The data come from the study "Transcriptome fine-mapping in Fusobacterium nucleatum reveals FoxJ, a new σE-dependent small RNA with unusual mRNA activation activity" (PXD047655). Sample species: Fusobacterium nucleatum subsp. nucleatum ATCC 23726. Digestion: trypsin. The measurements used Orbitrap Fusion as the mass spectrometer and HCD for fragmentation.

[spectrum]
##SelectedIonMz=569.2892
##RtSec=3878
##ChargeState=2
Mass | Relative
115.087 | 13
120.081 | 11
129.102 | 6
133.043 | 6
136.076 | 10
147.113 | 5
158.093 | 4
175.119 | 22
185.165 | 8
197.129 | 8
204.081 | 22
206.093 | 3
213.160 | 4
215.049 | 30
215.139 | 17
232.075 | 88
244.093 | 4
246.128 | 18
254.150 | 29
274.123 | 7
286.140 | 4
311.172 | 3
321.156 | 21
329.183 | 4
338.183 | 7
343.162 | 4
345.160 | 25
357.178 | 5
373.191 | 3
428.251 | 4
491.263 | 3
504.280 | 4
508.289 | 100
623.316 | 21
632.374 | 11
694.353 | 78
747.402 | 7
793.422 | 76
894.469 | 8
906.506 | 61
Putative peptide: AC[+57.0215]LVADGIYR, 99%
Mods: carbamidomethylation on C2; Theoretical neutral mass: 1136.5648 Da; Mass error: -0.9 ppm; Bond coverage: 7 of 9; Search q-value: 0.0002; Protein: Dihydropteroate synthase (folP, D5RF44); Organism: Fusobacterium nucleatum; Neutral mass: 1136.564 Da; Residues whose order the peaks leave open: A1-C2, G7-I8
Explained peaks:
175.119 y1+
338.183 y2+
508.289 y4+
623.316 y5+
694.353 y6+
793.422 y7+
906.506 y8+
232.075 b2+
345.160 b3+
158.093 y1-NH3+
321.156 y2-NH3+
491.263 y4-NH3+
204.081 a2+
185.165 int LV-CO
213.160 int LV
244.093 int ADG
246.128 int C[+57.0215]L-CO
274.123 int C[+57.0215]L
286.140 int VAD
343.162 int VADG
357.178 int ADGI
373.191 int C[+57.0215]LV
133.043 C(cam) immonium
136.076 Y immonium